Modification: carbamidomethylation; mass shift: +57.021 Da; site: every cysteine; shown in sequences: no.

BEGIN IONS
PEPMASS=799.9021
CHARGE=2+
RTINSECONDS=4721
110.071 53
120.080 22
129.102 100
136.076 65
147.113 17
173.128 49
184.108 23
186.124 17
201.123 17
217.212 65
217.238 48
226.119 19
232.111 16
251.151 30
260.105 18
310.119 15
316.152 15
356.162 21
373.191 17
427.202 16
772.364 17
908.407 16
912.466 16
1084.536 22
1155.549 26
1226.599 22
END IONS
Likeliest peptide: QMIAAGDWDHLLTK
Assignment confidence: 90%
Modifications: none
Monoisotopic mass: 1597.7923 Da
Cleavages seen: 4 of 13
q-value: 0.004
Protein match: Mannose-6-phosphate isomerase (pmi, Q59935)
Species: Streptococcus mutans
Neutral mass: 1597.790 Da
Residues the ladder does not order: Q1-M2, G6-T13
Peak identities:
110.071	immonium H
129.102	y(1)-H2O
147.113	y(1)
232.111	a(2)
260.105	b(2)
356.162	b(3)-NH3
373.191	b(3)
427.202	b(4)-NH3
1084.536	y(9)
1226.599	y(11)

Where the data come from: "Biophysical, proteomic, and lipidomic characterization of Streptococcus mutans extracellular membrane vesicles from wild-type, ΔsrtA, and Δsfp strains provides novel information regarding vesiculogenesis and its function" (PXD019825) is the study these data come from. The biological source of the sample is Streptococcus mutans serotype C. Sample details: material: cytoplasmic membrane; medium: Terleckyj defined medium; genotype: srtA deletion. Proteolysis: trypsin. Data acquired on Q Exactive HF.